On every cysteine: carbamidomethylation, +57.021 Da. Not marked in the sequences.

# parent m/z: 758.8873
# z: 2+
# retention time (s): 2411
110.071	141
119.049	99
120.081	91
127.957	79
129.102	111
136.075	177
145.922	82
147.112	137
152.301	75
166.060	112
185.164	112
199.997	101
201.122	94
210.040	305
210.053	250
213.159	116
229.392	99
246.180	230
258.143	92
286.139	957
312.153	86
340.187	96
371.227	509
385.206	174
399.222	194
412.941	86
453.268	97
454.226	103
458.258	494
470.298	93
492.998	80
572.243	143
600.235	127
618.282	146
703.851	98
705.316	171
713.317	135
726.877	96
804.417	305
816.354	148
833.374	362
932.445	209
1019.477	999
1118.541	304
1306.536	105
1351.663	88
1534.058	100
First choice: LGDIVSVQSCPDVK
Certainty: 99%
Other contenders: none in contention
Matched intensity: 62% | Bond coverage: 10 of 13 | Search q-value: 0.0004 | Residues the ladder does not order: L1-D3, P11-D12
Peak annotations: 147.112 [y1], 246.180 [y2], 458.258 [y4], 618.282 [y5], 705.316 [y6], 833.374 [y7], 932.445 [y8], 1019.477 [y9], 1118.541 [y10], 286.139 [b3], 399.222 [b4], 129.102 [y1-H2O], 816.354 [y7-NH3], 258.143 [a3], 371.227 [a4], 185.164 [int(IV-CO)], 213.159 [int(IV)], 312.153 [int(PDV)], 385.206 [int(GDIV)]

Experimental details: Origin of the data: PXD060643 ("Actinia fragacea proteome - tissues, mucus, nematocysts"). organism=Actinia fragacea. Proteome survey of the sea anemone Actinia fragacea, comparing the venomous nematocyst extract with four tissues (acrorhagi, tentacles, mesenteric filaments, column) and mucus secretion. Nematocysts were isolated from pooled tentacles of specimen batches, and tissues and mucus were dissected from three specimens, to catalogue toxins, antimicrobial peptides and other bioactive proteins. Conditions of this sample: extract: SDT buffer protein extract, trypsin digest. Proteolysis was carried out with trypsin. Measurements were performed with Q Exactive HF as the instrument.